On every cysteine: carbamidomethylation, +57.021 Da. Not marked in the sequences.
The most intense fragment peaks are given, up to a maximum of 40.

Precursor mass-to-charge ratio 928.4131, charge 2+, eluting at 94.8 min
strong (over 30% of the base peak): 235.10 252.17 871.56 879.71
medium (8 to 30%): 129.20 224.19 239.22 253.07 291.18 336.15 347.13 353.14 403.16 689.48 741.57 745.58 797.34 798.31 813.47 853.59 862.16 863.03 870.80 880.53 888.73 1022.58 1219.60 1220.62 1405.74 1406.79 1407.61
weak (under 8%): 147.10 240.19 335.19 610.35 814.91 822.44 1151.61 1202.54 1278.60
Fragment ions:
- b2, 252.17
- precursor-H3PO4(2+), 879.71
- b2-NH3, 235.10
- y13(2+), 871.56
- b3-NH3, 336.15
- b3, 353.14
- y10-H3PO4, 1219.60
- y11-H3PO4, 1405.74
- y3, 347.13
- y10-H3PO4 isotope, 1220.62
- y1-H2O, 129.20
- a2, 224.19
- y6, 745.58
- b3-H2O, 335.19
- y13-H3PO4(2+), 822.44
- y10-H3PO4(2+), 610.35
- y1, 147.10
Possible identities:
1. NHTWS(+79.97)EFERIEAEK [0.99]
Calculated monoisotopic mass: 1854.7938 Da
Cleavages seen: 6 of 13
From protein: Zuotin (ZUO1, P32527)
Neutral mass: 1854.812 Da
Residues whose order the peaks leave open: W4-E8, R9-E11, A12-E13

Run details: The material is from Saccharomyces cerevisiae. Proteins reduced/alkylated (TCEP, iodoacetamide), digested with LysC then trypsin, C18 desalted, phosphopeptides enriched with Ti(IV)-IMAC (flow-through kept for total protein); label-free LC-MS/MS on Orbitrap Fusion Lumos. Enzyme used for proteolysis: trypsin. Tandem mass spectra were obtained on Orbitrap Fusion Lumos. Fragment tolerance: 0.5 m/z.